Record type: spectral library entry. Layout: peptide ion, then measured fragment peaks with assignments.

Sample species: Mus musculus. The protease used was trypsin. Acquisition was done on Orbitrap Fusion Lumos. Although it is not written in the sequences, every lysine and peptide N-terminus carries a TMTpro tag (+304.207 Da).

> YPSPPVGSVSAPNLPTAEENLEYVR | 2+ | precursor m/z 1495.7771
138.054	2	?
175.118	8	y1
230.169	6	?
233.180	4	?
248.193	3	?
294.180	8	PPV internal
304.229	4	?
305.213	23	tag ion
351.201	4	PPVG internal
420.224	5	y3-NH3
437.249	9	y3
438.229	2	?
440.282	46	a1
467.274	3	?
468.276	100	b1
509.307	5	?
519.292	3	?
537.302	3	PPVGSV internal
545.595	3	?
565.327	4	b2
566.290	3	y4
624.365	9	a3
634.354	4	b3-H2O
652.361	43	b3
668.381	3	?
677.362	4	?
687.415	5	?
695.371	6	?
703.377	3	?
793.417	8	y6
880.451	2	?
917.542	4	a6
922.461	12	y7
945.534	8	b6
1002.556	4	b7
1019.544	4	?
1034.499	2	?
1051.505	4	y8
1079.656	3	?
1089.588	5	b8
1122.536	6	y9
1170.095	12	y22++
1175.608	3	?
1188.647	3	b9
1224.590	2	?
1262.644	3	?
1275.682	3	b10
1320.640	30	y11
1328.712	3	b11-H2O
1346.721	5	b11
1433.726	4	y12
1487.747	3	?
1608.519	2	?
1627.797	3	y14-NH3
1644.821	28	y14
1715.858	3	y15
1716.861	9	?
1802.887	6	y16
1803.889	18	?
1902.960	6	?
1938.778	2	?
1989.996	3	?
2322.171	5	y22-NH3
2340.186	58	?
Match confidence: 99%

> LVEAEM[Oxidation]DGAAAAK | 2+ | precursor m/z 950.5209
138.054	19	?
168.065	6	?
173.149	4	?
175.119	5	?
204.086	4	?
230.170	36	?
232.176	6	?
304.231	5	?
305.214	36	tag ion
388.288	8	?
390.303	30	a1
417.295	4	?
418.298	100	b1
451.319	62	y1
489.371	6	a2
517.366	44	b2
522.357	45	y2
531.382	9	?
593.394	36	y3
618.414	9	a3
646.410	49	b3
664.431	25	y4
689.452	6	a4
717.446	30	b4
735.465	4	y5
751.496	6	?
792.489	49	y6
818.494	10	a5
846.488	29	b5
907.516	16	y7
909.515	7	?
929.527	7	b6-CH4SO
932.579	12	?
941.521	4	p-H2O++
943.002	4	?
990.552	21	y8-CH4SO
1044.554	22	b7-CH4SO
1054.559	4	y8
1101.577	11	b8-CH4SO
1108.550	9	b7
1119.595	8	y9-CH4SO
1165.580	5	b8
1168.475	4	?
1172.611	23	b9-CH4SO
1190.631	11	y10-CH4SO
1195.639	4	?
1236.607	9	b9
1243.650	16	b10-CH4SO
1307.642	8	b10
1314.683	13	b11-CH4SO
1319.680	11	y11-CH4SO
1366.617	4	?
1378.676	9	b11
1385.725	6	b12-CH4SO
1418.744	8	y12-CH4SO
1482.734	4	y12
1606.870	4	?
1663.905	6	?
1674.905	8	?
1675.900	21	?
1679.912	18	?
1738.910	7	?
1750.000	8	?
1836.034	64	?
Match confidence: 99%

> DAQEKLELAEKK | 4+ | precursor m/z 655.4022
179.170	3	?
230.170	25	?
232.177	3	?
233.180	10	?
305.214	13	tag ion
376.287	3	?
388.287	7	?
404.282	9	?
420.241	15	b1
451.319	17	y1
475.319	5	?
508.341	15	?
538.351	4	?
556.359	15	?
574.387	8	?
619.336	5	b3
623.366	5	?
687.470	3	?
736.450	7	?
748.379	8	b4
772.130	3	?
796.141	4	?
802.496	15	?
819.819	38	?
835.515	3	?
883.621	7	y2
906.555	12	?
1012.662	8	y3
1077.632	4	?
1080.652	6	?
1083.698	11	y4
1180.679	10	b5
1196.781	14	y5
1293.761	9	b6
1309.294	27	?
1325.826	6	y6
1422.805	15	b7
1438.907	9	y7
1535.893	6	b8
1606.927	4	b9
1735.969	5	b10
1871.209	4	y8
1881.999	4	?
1900.013	4	?
2039.212	6	?
2044.225	5	?
2168.271	4	b11
2199.350	11	y11
2226.269	6	?
2232.289	3	?
2274.315	4	?
2280.293	7	?
2286.300	4	?
2296.332	20	?
2298.323	44	?
2304.343	38	?
2315.383	8	?
2332.323	4	?
2387.410	9	?
2389.417	15	?
2440.434	5	?
2458.445	100	?
2487.439	7	?
2600.570	5	?
Match confidence: 99%

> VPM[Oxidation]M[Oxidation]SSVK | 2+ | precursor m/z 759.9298
173.149	3	?
175.118	5	?
179.170	2	?
181.097	2	?
230.170	23	?
233.180	7	?
245.095	4	?
248.194	3	?
276.215	4	?
304.229	4	?
305.214	40	tag ion
323.225	3	?
376.287	55	a1
388.288	6	?
392.245	3	?
403.279	4	?
404.282	100	b1
406.262	4	?
434.256	6	?
440.262	4	?
451.319	32	y1
477.336	3	?
505.331	3	?
538.351	8	?
550.388	9	y2
637.420	9	y3
652.370	3	?
695.930	8	?
717.716	2	?
724.451	9	y4
727.928	5	p-CH4SO++
732.420	3	?
740.425	3	?
780.368	5	?
807.487	5	y5-CH4SO
827.443	3	?
832.461	4	?
848.396	2	?
890.526	2	?
897.459	4	?
941.542	3	?
955.530	2	?
961.562	3	?
970.574	2	?
982.439	2	?
987.579	28	?
1037.561	2	?
1051.576	14	y7-CH4SO
1052.579	41	?
1116.578	11	?
1226.679	3	?
1230.717	6	?
1234.731	8	?
1285.581	3	?
1294.718	4	?
1295.709	9	?
1341.639	2	?
1347.658	3	?
1358.664	4	?
1359.659	10	?
1362.671	7	?
1365.843	5	?
1391.855	28	?
1455.851	42	?
Match confidence: 99%

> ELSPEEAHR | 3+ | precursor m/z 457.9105
110.071	18	imm(H)
155.093	2	?
158.092	4	y1-NH3
174.055	2	?
175.119	31	y1
185.092	2	SP internal
199.108	14	PE-CO internal
209.103	4	AH internal
227.102	10	PE internal
230.170	9	?
232.177	2	?
247.627	2	y4-H2O++
252.145	5	?
277.141	2	?
284.680	2	?
295.151	6	y2-NH3
305.214	13	tag ion
307.190	2	?
308.685	2	?
312.178	8	y2
323.225	6	?
338.146	3	EAH internal
349.183	5	?
356.145	4	PEE internal
360.675	2	y6-H2O++
366.188	3	y3-NH3
383.215	24	y3
388.288	3	?
392.246	3	?
406.262	12	a1
421.183	2	?
427.182	3	PEEA internal
433.253	2	?
434.257	100	b1
449.177	2	?
451.319	3	?
494.247	7	y4-H2O
512.257	41	y4
519.346	13	a2
523.289	2	?
536.246	3	?
547.340	56	b2
548.378	3	?
564.242	3	PEEAH internal
567.309	2	?
581.267	2	?
605.890	4	?
616.362	19	b3-H2O
623.289	14	y5-H2O
634.372	33	b3
641.299	43	y5
678.320	2	?
685.420	4	?
702.332	7	?
714.372	2	?
720.341	2	y6-H2O
721.327	4	y6-NH3
738.352	59	y6
825.384	4	y7
860.467	2	b5
1049.635	4	?
1057.654	6	?
1142.747	2	?
1211.759	15	?
Match confidence: 99%